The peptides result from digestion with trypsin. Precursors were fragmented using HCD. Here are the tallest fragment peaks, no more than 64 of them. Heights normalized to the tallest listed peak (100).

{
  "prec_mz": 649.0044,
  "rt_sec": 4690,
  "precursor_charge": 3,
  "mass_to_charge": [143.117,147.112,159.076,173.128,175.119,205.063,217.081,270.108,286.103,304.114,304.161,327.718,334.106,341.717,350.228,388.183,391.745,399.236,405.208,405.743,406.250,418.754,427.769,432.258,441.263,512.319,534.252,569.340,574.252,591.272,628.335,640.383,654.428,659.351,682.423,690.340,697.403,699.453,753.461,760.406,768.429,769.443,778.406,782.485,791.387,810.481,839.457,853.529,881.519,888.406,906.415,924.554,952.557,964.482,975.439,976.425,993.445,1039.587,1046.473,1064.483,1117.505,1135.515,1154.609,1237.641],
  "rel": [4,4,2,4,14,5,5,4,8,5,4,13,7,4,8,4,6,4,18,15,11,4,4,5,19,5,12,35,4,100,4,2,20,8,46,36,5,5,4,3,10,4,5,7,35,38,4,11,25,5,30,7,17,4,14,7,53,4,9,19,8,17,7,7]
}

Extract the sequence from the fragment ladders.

The precursor m/z of 649.0044 at charge 3+ translates to a neutral mass of 1943.991 Da.

With water plus a proton (19.018) as the starting point, the y ladder from the C-terminus reads:
y1 175.119: +156.101 = R
y2 304.161: +129.042 = E
y3 405.208: +101.047 = T
y4 534.252: +129.044 = E
y5 591.272: +57.020 = G
y6 690.340: +99.068 = V
y7 791.387: +101.047 = T
y8 906.415: +115.028 = D
y9 993.445: +87.030 = S
y10 1064.483: +71.038 = A
y11 1135.515: +71.032 = A
Mass difference, last y ion to MH+: 809.48 = a gap (residues unknown)

b series, read from the N-terminus, beginning at a proton (1.007):
b(n) 399.236: +398.229 = a gap (residues unknown)
b(n) 512.319: +113.083 = L/I
b(n) 569.340: +57.021 = G
b(n) 682.423: +113.083 = L/I
b(n) 810.481: +128.058 = Q
b(n) 881.519: +71.038 = A
b(n) 952.557: +71.038 = A
b(n) 1039.587: +87.030 = S
b(n) 1154.609: +115.022 = D

That gives [gap 398.229]LGLQAASDTVGETER; these steps do not settle the rest. Each L may be isoleucine.

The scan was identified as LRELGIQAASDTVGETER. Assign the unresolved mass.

The gap of 398.229 is LRE, calculated 398.228.
Whole peptide: calculated 1943.991 Da, measured 1943.991.

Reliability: near certain
Fragment assignments: 175.119 (y1 +R); 304.161 (y2 +E); 405.208 (y3 +T); 534.252 (y4 +E); 591.272 (y5 +G); 690.340 (y6 +V); 791.387 (y7 +T); 906.415 (y8 +D); 993.445 (y9 +S); 1064.483 (y10 +A); 1135.515 (y11 +A); 399.236 (b3 +LRE); 512.319 (b4 +L); 569.340 (b5 +G); 682.423 (b6 +I); 341.717 (b6^2); 810.481 (b7 +Q); 405.743 (b7^2); 881.519 (b8 +A); 441.263 (b8^2); 952.557 (b9 +A); 1039.587 (b10 +S); 1154.609 (b11 +D); 628.335 (b12^2 +T); 388.183 (y3-17); 888.406 (y8-18); 975.439 (y9-18); 976.425 (y9-17); 1046.473 (y10-18); 1117.505 (y11-18); 432.258 (b8-18^2); 1237.641 (b12-18); 654.428 (a6); 782.485 (a7); 853.529 (a8); 924.554 (a9); 159.076 (int. AS); 217.081 (int. DT); 286.103 (int. SDT-18); 304.114 (int. SDT)